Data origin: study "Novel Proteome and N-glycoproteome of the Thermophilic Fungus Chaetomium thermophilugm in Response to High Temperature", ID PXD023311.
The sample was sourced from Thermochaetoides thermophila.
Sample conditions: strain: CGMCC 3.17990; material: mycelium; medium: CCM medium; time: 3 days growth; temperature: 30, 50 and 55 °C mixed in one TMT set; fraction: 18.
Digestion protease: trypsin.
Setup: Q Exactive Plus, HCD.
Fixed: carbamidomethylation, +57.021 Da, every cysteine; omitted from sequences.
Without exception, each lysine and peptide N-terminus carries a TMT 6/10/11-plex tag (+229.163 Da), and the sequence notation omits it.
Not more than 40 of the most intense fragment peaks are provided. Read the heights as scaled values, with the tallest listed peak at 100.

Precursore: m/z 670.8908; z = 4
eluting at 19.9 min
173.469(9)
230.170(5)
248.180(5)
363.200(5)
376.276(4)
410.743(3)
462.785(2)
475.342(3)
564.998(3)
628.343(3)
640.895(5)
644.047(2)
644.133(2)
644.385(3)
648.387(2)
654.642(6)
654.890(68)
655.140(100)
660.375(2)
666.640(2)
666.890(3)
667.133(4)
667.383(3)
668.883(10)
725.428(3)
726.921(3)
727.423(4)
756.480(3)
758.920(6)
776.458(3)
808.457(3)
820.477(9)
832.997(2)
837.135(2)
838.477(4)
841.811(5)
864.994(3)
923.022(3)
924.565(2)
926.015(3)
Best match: CVRPPIIVGDISRPAPM[+15.9949]TVK [probable, 90%]
Calculated monoisotopic mass: 2679.5334 Da
Explained intensity: 82%
Bond coverage: 9 of 19
Source protein: 5-methyltetrahydropteroyltriglutamate--homocysteine S-methyltransferase (CTHT_0023250, G0S4R4)
Protein positions: 526-545
Ion assignments:
376.276 → y1
475.342 → y2
820.477 → y5
410.743 → y5(2+)
758.920 → y12(2+)
808.457 → y13(2+)
864.994 → y14(2+)
668.883 → b10(2+)
725.428 → b11(2+)
564.998 → b13(3+)
756.480 → y5-64
924.565 → y7-64
726.921 → y12-64(2+)
776.458 → y13-64(2+)
832.997 → y14-64(2+)
628.343 → b3-17
363.200 → b4-17(2+)
660.375 → b10-17(2+)
838.477 → b13-17(2+)
654.890 → parent-64(4+)
666.640 → parent-17(4+)
230.170 → whole tag
655.140 → parent-64(4+) 13C
666.890 → parent-17(4+) 13C
727.423 → y12-64(2+) 13C